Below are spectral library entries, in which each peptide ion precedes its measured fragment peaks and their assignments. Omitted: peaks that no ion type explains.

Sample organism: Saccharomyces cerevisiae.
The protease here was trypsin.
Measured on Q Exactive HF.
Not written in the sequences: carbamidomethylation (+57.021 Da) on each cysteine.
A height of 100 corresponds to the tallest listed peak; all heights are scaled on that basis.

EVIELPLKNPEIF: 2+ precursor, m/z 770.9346
	120.081, 100 "immonium F"
	201.123, 93 "a2"
	243.133, 80 "internal IE"
	229.118, 72 "b2"
	453.280, 44 "internal PLKN"
	227.102, 42 "internal PE"
	215.139, 41 "internal IE-CO"
	324.191, 36 "b3-H2O"
	183.149, 36 "internal LP-CO"
	211.144, 34 "internal LP"
	339.238, 21 "internal PLK"
	166.086, 16 "y1"
	505.265, 15 "y4"
	342.202, 15 "b3"
	1018.591, 13 "b9-H2O"
	356.218, 10 "internal IEL"
	584.329, 9 "b5"
	747.399, 9 "y6"
P(correct): 99%